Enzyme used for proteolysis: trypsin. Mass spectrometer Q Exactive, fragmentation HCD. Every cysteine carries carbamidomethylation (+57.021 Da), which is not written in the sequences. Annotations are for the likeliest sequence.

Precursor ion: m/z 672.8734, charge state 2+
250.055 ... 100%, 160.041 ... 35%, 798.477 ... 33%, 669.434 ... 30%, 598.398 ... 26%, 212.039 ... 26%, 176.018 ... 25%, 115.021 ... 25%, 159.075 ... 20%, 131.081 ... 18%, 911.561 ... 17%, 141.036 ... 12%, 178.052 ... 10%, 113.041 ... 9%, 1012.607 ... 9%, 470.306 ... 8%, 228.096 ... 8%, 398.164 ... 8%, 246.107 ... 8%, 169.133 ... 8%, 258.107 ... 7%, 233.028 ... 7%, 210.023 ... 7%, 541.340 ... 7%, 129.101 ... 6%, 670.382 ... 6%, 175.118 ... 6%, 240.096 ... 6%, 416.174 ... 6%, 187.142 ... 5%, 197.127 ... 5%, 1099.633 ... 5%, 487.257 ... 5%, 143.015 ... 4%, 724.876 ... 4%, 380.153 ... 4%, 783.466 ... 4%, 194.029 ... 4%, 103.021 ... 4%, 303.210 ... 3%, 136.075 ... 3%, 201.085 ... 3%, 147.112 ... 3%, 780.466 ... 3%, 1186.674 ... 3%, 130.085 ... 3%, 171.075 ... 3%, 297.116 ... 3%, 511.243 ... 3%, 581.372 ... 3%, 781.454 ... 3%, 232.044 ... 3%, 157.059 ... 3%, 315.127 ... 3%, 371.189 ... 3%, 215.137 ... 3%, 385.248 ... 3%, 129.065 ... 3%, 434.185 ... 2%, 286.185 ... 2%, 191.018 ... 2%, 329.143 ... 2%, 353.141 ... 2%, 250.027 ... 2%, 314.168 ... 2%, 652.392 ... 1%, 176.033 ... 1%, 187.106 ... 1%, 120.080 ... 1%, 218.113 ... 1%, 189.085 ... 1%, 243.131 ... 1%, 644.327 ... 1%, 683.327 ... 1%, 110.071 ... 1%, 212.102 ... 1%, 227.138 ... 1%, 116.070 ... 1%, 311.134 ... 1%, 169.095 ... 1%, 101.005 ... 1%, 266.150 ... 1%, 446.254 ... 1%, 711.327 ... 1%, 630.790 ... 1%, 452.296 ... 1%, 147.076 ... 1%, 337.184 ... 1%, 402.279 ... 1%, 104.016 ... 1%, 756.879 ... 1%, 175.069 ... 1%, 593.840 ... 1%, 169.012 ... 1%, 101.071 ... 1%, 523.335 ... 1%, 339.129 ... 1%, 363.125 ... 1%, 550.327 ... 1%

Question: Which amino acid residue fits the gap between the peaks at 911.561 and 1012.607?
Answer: The separation is 101.046, consistent with threonine (T) at residue mass 101.048.

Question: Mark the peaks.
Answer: y1 147.112 | y2 303.210 | y3 402.279 | y5 598.398 | y6 669.434 | y7 798.477 | y8 911.561 | y9 1012.607 | y10 1099.633 | y10 2+ 550.327 | y11 1186.674 | y11 2+ 593.840 | b2 159.075 | b3 246.107 | b5 434.185 | y1-H2O 129.101 | y1-NH3 130.085 | y2-NH3 286.185 | y3-NH3 385.248 | y5-NH3 581.372 | y7-H2O 780.466 | y7-NH3 781.454 | b3-H2O 228.096 | b4-H2O 315.127 | b5-H2O 416.174 | a2 131.081 | a3 218.113 | int(IEA) 314.168 | int(PVVR) 452.296

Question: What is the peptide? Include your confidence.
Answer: SASSTIEAPVVRK [0.99]

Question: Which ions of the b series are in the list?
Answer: b2, b3 and b5.

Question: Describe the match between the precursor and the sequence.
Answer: The theoretical value, m/z 672.8777, yields a relative error of -6.4 ppm.